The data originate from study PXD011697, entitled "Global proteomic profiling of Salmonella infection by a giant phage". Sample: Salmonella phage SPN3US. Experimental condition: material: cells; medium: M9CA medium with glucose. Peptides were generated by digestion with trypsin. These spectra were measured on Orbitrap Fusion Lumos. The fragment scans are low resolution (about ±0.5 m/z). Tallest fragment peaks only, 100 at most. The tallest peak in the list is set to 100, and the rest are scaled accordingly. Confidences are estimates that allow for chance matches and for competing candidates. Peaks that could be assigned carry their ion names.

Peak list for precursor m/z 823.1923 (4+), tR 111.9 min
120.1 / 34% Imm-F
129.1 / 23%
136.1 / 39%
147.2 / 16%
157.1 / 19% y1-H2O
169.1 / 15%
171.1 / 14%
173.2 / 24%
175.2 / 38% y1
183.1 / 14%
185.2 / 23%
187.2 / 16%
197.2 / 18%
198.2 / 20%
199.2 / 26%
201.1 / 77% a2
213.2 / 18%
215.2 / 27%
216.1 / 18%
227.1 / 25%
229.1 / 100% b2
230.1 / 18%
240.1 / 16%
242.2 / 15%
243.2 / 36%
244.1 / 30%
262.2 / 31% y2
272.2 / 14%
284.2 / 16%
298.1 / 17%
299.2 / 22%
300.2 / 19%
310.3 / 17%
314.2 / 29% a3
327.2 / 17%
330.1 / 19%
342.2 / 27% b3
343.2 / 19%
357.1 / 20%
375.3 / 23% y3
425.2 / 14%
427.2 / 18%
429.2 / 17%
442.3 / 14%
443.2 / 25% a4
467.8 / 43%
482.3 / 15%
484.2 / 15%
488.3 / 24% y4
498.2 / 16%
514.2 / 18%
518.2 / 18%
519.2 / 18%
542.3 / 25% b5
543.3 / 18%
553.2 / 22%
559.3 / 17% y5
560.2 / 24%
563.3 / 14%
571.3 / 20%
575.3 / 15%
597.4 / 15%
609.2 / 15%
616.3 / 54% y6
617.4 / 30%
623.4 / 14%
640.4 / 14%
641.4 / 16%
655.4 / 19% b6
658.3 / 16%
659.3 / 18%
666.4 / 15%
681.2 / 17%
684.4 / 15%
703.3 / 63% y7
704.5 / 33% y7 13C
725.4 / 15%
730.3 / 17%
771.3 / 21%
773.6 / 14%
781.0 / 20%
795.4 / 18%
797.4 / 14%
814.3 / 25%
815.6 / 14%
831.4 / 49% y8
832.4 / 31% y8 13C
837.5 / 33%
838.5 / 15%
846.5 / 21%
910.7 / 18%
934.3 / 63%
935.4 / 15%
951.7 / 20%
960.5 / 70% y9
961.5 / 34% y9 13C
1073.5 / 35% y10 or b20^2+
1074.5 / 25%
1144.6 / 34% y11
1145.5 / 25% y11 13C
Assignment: VEIEAIVNHPAAPDFTNTLLALEQSGALLSR - confident, 99%
Modified residues: none | Chemical formula: C146H237N39O47 | Matched intensity: 38% | Measured neutral mass: 3288.740 Da | Residues the ladder does not order: V1-E2, E4-A5, V7-L20, A21-L22